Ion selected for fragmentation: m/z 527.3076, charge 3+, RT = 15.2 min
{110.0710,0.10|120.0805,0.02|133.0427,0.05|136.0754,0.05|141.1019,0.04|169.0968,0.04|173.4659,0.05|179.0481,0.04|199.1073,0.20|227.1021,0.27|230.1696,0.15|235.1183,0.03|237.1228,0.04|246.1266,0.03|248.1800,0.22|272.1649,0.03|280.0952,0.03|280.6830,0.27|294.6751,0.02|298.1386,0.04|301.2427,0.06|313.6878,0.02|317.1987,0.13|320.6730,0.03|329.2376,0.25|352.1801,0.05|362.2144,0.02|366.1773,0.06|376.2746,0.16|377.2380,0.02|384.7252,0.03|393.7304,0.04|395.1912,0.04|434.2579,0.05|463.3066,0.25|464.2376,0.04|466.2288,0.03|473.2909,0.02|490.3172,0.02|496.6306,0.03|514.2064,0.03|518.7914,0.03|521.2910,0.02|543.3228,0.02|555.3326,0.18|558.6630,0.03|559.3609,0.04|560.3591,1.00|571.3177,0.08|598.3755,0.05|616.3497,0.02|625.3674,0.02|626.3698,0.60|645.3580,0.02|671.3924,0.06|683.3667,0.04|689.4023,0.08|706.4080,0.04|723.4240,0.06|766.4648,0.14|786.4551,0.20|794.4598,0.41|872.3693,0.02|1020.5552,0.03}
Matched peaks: y3 (560.3591), b4 (626.3698), b6 (794.4598), y3²⁺ (280.6830), int PE (227.1021), b1 (329.2376), y2 (463.3066), y5 (786.4551), int PE-CO (199.1073), b3 (555.3326), y1 (376.2746), whole tag (230.1696), a6 (766.4648), y4 (689.4023), b5 (723.4240), a1 (301.2427), y4-H2O (671.3924), a4 (598.3755), y5²⁺ (393.7304), int AP (169.0968), int AP-CO (141.1019), int PEA (298.1386), int PEAP (395.1912), int PEAPA (466.2288), b8 (1020.5552), y5-H2O²⁺ (384.7252)
Peptide: [+229.1629]-VPEAPAPEPSK[+229.1629]
Match probability: 0.99
Modified residues: a TMT 6/10/11-plex tag on the N-terminus and a TMT 6/10/11-plex tag on K11
Precursor error: -0.8 ppm
Matched intensity: 74%
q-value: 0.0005
Taxon: Chaetomium thermophilum
Observed mass: 1578.901 Da

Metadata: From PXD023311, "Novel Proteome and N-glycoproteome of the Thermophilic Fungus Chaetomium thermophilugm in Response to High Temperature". Sampled organism(s): Thermochaetoides thermophila. Experimental condition: strain: CGMCC 3.17990; material: mycelium; medium: CCM medium; time: 3 days growth; temperature: 30, 50 and 55 °C mixed in one TMT set; fraction: 12. Proteins were subjected to digestion with trypsin. Peptides were fragmented with HCD and the spectra were recorded on Q Exactive Plus.